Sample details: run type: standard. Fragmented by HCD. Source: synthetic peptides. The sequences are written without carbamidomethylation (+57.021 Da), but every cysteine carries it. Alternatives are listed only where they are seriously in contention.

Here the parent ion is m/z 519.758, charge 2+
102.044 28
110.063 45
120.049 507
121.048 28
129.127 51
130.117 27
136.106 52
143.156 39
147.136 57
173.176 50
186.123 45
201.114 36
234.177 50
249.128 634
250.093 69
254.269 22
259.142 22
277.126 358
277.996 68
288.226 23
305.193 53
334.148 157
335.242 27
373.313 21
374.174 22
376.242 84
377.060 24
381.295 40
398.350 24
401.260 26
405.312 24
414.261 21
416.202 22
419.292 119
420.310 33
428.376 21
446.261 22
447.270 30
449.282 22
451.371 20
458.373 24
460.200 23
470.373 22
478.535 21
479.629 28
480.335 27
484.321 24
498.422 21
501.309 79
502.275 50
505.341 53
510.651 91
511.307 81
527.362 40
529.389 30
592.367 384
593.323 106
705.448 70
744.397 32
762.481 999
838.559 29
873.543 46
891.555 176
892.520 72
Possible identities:
1. FEGISEAASK	0.60
Precursor neutral mass: 1037.501 Da
Peak assignments: 249.128 is a2; 744.397 is y8-H2O